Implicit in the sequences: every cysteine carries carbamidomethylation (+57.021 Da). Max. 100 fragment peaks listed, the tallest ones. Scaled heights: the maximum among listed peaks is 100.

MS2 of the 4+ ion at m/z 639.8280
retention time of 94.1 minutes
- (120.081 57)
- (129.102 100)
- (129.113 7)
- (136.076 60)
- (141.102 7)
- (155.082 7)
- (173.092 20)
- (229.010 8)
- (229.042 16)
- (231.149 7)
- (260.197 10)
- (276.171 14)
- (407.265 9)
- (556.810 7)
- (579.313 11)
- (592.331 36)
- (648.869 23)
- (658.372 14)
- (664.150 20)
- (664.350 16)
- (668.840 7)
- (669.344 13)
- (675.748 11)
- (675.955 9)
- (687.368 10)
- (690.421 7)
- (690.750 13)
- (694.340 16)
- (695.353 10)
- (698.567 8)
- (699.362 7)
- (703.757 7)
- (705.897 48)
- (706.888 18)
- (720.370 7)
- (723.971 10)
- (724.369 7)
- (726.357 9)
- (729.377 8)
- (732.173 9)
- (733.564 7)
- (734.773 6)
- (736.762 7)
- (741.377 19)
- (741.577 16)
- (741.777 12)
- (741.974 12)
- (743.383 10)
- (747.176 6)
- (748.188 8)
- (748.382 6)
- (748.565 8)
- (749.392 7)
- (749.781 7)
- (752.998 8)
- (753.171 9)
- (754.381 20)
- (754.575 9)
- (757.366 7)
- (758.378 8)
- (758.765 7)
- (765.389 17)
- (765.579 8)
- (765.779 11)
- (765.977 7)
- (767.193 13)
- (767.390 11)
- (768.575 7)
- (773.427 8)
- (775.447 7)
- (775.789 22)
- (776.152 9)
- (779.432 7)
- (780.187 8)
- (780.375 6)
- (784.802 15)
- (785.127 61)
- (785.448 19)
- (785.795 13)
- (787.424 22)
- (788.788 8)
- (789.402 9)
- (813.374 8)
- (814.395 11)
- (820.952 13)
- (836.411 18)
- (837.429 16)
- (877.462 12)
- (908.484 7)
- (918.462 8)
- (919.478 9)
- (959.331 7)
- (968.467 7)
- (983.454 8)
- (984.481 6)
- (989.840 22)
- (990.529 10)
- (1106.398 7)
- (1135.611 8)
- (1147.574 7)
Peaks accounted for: 260.20 y2 +KI, 407.27 y3 +F, 579.31 y5 +GD, 694.34 y6 +D, 836.41 y8 +AA, 983.45 y9 +M(ox), 276.17 b2 +KF, 556.81 b9 2+, 592.33 b10 2+ +A, 648.87 b11 2+ +I, 705.90 b12 2+ +N, 787.42 b13 2+ +Y, 120.08 F immonium, 129.11 R immonium, 136.08 Y immonium
Ranked matches:
1) KFPNRLNLEAINYM(ox)AADGDFKI: secure, 99%
Modifications: oxidation on M14; Calculated mass: 2555.2842 Da; Error: -0.5 ppm; Bonds covered: 11 of 21; Protein's organism: Homo sapiens; Order not fixed by the main ion series: K1-F2, P3-E9, G18-D19, K21-I22

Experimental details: This sample is of Homo sapiens origin. Sample conditions: material: frontal cortex; clinical group: Alzheimer's disease. Enzyme used for proteolysis: Lys-N. Fragmentation by HCD; spectra measured on Orbitrap Eclipse.